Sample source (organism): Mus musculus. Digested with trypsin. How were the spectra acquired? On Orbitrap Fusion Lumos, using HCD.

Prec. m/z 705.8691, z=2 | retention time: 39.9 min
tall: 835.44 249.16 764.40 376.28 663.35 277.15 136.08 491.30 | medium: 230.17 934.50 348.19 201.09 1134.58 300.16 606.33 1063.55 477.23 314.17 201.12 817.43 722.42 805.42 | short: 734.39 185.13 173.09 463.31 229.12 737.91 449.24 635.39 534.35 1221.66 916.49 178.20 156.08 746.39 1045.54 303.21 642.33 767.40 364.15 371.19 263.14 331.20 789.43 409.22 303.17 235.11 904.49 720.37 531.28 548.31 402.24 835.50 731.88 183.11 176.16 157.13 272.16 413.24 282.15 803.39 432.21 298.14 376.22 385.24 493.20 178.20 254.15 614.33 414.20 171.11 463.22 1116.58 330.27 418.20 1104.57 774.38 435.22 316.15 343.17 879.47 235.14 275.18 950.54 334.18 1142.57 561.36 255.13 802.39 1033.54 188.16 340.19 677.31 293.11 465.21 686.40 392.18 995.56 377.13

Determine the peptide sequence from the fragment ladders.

The neutral mass calculated from the precursor m/z 705.8691 and charge 2+ is 1409.724 Da.

With water plus a proton (19.018) as the starting point, the y ladder from the C-terminus reads:
y1 376.28: +357.26 = K(+229.16)
y2 491.30: +115.02 = D
y3 606.33: +115.03 = D
y4 663.35: +57.02 = G
y5 764.40: +101.05 = T
y6 835.44: +71.04 = A
y7 934.50: +99.06 = V
y8 1063.55: +129.05 = E
y9 1134.58: +71.03 = A
Gap from the last y ion to MH+: 276.15 = possibly L/I + Y

b ladder as read from the N-terminus, with a proton (1.007) as the base:
b2 277.15: +276.14 = possibly L/I + Y
b3 348.19: +71.04 = A
b4 477.23: +129.04 = E

From these steps alone: [276.14]AEVATGDDK[+229.1629].

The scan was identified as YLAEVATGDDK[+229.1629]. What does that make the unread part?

YL weighs 276.147, for the gap of 276.14.
Whole peptide: calculated 1409.724 Da, measured 1409.724.

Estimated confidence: 99%
Annotated peaks: 136.08: Y immonium; 157.13: internal LA-CO; 171.11: internal VA; 173.09: internal AT; 185.13: internal LA; 201.09: internal AE; 201.12: internal EV-CO; 229.12: internal EV; 230.17: intact tag; 249.16: a2+; 254.15: internal VAT-H2O; 272.16: internal VAT; 277.15: b2+; 282.15: internal AEV-H2O; 300.16: internal AEV; 314.17: internal LAE; 348.19: b3+; 371.19: internal AEVA; 376.28: y1+; 409.22: y6-H2O++; 413.24: internal LAEV; 449.24: a4+; 477.23: b4+; 491.30: y2+; 606.33: y3+; 663.35: y4+; 746.39: y5-H2O+; 764.40: y5+; 817.43: y6-H2O+; 835.44: y6+; 916.49: y7-H2O+; 934.50: y7+; 1045.54: y8-H2O+; 1063.55: y8+; 1116.58: y9-H2O+; 1134.58: y9+